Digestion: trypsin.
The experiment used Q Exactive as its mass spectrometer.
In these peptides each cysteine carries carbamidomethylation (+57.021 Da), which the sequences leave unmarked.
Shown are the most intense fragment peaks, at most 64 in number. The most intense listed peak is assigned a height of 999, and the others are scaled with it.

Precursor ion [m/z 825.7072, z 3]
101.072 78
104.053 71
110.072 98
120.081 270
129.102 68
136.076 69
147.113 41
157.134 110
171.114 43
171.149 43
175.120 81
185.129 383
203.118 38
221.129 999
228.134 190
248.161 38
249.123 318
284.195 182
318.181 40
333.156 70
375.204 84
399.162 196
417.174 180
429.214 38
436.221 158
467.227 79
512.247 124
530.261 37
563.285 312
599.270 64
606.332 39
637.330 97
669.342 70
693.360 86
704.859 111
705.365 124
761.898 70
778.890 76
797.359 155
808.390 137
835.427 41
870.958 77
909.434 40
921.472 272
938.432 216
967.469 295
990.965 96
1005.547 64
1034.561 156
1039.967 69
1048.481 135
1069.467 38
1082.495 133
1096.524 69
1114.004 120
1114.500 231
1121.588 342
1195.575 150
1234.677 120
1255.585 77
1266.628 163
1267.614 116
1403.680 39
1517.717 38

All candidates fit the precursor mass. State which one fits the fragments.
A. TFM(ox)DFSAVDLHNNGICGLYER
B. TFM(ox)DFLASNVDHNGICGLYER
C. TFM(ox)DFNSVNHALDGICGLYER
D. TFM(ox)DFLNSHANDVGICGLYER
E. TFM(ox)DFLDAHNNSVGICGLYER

C; TFM(ox)DFNSVNHALDGICGLYER. The b and y ion matches total 9 for A, 8 for B, 13 for C, 8 for D and 9 for E.

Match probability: 98%
Peak assignments:
104.053 immonium M
110.072 immonium H
120.081 immonium F
136.076 immonium Y
157.134 int. AL-28
171.114 int. GI
175.120 y1
185.129 int. AL
221.129 a2
249.123 b2
467.227 y3
563.285 y4-17
637.330 y5
797.359 y6
909.434 y16^2
967.469 y8
1082.495 y9
1114.004 y19^2
1114.500 y19^2 isotope
1195.575 y10
1266.628 y11
1403.680 y12
1517.717 y13